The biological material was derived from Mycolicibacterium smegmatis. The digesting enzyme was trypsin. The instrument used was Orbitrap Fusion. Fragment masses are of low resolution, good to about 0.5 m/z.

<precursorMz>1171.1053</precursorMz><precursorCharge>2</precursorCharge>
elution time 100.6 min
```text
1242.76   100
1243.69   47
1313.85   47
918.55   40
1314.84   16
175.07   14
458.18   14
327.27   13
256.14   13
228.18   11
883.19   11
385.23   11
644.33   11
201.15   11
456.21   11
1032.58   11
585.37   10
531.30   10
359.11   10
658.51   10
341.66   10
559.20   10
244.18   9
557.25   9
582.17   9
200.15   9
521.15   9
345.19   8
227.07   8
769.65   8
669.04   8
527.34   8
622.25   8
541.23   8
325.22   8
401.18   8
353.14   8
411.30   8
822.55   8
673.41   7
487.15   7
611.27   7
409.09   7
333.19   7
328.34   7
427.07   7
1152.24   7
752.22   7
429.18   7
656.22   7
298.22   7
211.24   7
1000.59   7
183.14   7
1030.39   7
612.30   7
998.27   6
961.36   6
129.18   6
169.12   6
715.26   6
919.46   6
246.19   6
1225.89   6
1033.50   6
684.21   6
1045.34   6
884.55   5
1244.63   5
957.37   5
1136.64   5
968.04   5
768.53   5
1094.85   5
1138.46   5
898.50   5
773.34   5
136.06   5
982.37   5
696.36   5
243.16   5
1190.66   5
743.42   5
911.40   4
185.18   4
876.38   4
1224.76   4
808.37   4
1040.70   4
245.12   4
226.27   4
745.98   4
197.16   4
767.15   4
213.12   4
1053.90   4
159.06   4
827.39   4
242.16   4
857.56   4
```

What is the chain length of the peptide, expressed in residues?
22 residues.

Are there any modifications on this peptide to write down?
No reportable modification.

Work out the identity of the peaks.
175.07 = y1 +R | 246.19 = y2 +A | 345.19 = y3 +V | 458.18 = y4 +L | 557.25 = y5 +V | 658.51 = y6 +T | 918.55 = y8 +PY | 1032.58 = y9 +N | 1242.76 = y11 +PL | 1313.85 = y12 +A | 256.14 = b3 +AAL | 327.27 = b4 +A | 456.21 = b5 +E | 1224.76 = y11-18 | 911.40 = b9-18 | 228.18 = a3 or y2-18 | 136.06 = imm(Y) | 919.46 = y8 iso1 | 1033.50 = y9 iso1 | 1243.69 = y11 iso1 | 1314.84 = y12 iso1

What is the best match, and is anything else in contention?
{"AALAEDQDDVAPLNPYTVLVAR": 0.99}

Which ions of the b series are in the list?
b3, b4 and b5.

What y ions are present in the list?
y1, y2, y3, y4, y5, y6, y8, y9, y11 and y12.

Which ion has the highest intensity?
That's y11 at m/z 1242.76, in other words the last 11 residues (PLNPYTVLVAR), charge 1+.